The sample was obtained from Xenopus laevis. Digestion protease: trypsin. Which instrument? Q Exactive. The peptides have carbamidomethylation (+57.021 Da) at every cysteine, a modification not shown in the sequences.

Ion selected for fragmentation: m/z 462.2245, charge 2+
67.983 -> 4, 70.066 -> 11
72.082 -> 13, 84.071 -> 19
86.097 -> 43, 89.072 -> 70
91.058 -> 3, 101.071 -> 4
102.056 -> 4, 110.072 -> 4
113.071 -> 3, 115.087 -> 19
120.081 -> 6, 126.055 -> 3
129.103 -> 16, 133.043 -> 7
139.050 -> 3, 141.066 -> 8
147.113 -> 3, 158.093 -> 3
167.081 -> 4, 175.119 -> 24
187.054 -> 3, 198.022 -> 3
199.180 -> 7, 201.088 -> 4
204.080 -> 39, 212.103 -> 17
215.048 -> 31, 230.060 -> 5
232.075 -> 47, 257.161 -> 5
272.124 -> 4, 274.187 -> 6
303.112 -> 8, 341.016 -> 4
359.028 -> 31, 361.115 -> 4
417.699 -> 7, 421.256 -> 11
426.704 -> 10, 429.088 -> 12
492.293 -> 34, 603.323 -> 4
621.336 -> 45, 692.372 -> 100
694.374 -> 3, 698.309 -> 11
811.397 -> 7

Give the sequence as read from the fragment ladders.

With a charge of 2+, the precursor at m/z 462.2245 amounts to 922.434 Da as a neutral molecule.

y-ion series, C-terminus onward, starting at 19.018 (water plus a proton):
y1 175.119: +156.101 = R
y2 274.187: +99.068 = V
y3 421.256: +147.069 = F
y4 492.293: +71.037 = A
y5 621.336: +129.043 = E
y6 692.372: +71.036 = A
Last y ion to MH+: 231.07 = a mass that would fit A + C(+57.02)

b series, N-terminal residue first, counted from a proton (1.007):
b2 232.075: +231.068 = a mass that would fit A + C(+57.02)
b3 303.112: +71.037 = A

These steps get as far as [gap 231.068]AEAFVR, leaving the gaps open.

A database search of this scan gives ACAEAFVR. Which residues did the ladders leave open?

AC[Carbamidomethyl] weighs 231.068, for the gap of 231.068.
Whole peptide: calculated 922.433 Da, measured 922.434.

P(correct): 0.99
Interpreted peaks: 175.119: y1; 274.187: y2; 421.256: y3; 492.293: y4; 621.336: y5; 692.372: y6; 426.704: y7^2+; 232.075: b2; 303.112: b3; 158.093: y1-NH3; 257.161: y2-NH3; 603.323: y5-H2O; 417.699: y7-H2O^2+; 204.080: a2; 201.088: int. AE; 272.124: int. AEA; 361.115: int. CAE; 72.082: V immonium; 102.056: E immonium; 120.081: F immonium; 133.043: C(cam) immonium